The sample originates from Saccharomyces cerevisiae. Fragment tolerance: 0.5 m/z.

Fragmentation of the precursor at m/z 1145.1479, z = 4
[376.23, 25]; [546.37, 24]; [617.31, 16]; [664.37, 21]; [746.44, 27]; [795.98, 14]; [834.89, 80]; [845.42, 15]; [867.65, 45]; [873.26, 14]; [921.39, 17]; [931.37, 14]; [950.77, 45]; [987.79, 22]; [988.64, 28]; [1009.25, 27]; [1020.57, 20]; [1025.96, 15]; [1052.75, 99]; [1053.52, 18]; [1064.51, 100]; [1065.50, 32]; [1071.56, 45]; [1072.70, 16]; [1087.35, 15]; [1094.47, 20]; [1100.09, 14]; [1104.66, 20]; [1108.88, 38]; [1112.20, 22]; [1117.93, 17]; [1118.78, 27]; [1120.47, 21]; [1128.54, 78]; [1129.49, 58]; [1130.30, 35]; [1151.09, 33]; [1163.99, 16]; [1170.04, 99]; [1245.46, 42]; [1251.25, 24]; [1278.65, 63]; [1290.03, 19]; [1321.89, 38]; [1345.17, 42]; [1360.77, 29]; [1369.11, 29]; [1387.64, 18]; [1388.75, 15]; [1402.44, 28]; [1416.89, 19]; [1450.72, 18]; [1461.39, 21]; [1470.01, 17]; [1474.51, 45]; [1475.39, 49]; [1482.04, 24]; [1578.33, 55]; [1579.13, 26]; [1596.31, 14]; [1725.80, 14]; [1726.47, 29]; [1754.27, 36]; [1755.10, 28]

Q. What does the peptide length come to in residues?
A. A total of 34 residues.

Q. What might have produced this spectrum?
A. (tmt)-YSLAPVAK(tmt)ELQSLLGK(tmt)DVTFLNDC(cam)VGPEVEAAVK(tmt)
Posterior probability: 99%
Could also be: none close

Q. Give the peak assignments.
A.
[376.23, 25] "y1+"; [546.37, 24] "y3+"; [617.31, 16] "y4+"; [664.37, 21] "b4+"; [746.44, 27] "y5+"; [795.98, 14] "?"; [834.89, 80] "b17+++"; [845.42, 15] "y6+"; [867.65, 45] "b18+++"; [873.26, 14] "?"; [921.39, 17] "?"; [931.37, 14] "b7+"; [950.77, 45] "?"; [987.79, 22] "?"; [988.64, 28] "?"; [1009.25, 27] "?"; [1020.57, 20] "?"; [1025.96, 15] "?"; [1052.75, 99] "?"; [1053.52, 18] "?"; [1064.51, 100] "b23+++"; [1065.50, 32] "?"; [1071.56, 45] "y8+"; [1072.70, 16] "y8+ iso1"; [1087.35, 15] "?"; [1094.47, 20] "?"; [1100.09, 14] "?"; [1104.66, 20] "?"; [1108.88, 38] "?"; [1112.20, 22] "?"; [1117.93, 17] "b24+++"; [1118.78, 27] "?"; [1120.47, 21] "?"; [1128.54, 78] "y9+"; [1129.49, 58] "y9+ iso1"; [1130.30, 35] "?"; [1151.09, 33] "b25+++"; [1163.99, 16] "?"; [1170.04, 99] "b26+++"; [1245.46, 42] "b28+++"; [1251.25, 24] "b17++"; [1278.65, 63] "?"; [1290.03, 19] "?"; [1321.89, 38] "?"; [1345.17, 42] "b31+++"; [1360.77, 29] "?"; [1369.11, 29] "?"; [1387.64, 18] "y11+"; [1388.75, 15] "y11+ iso1"; [1402.44, 28] "?"; [1416.89, 19] "y22++"; [1450.72, 18] "?"; [1461.39, 21] "?"; [1470.01, 17] "?"; [1474.51, 45] "?"; [1475.39, 49] "?"; [1482.04, 24] "?"; [1578.33, 55] "?"; [1579.13, 26] "?"; [1596.31, 14] "b23++"; [1725.80, 14] "b25++"; [1726.47, 29] "?"; [1754.27, 36] "b26++"; [1755.10, 28] "?"

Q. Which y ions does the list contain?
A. y1, y3, y4, y5, y6, y8, y9, y11 and y22.

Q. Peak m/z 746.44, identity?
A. m/z 746.44 is due to y5+, that is, the last 5 residues (EAAVK), charge 1+.

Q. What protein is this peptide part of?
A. Phosphoglycerate kinase (PGK1, P00560), residues 75 to 108.

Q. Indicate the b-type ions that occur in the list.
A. b4, b7, b17, b18, b23, b24, b25, b26, b28 and b31.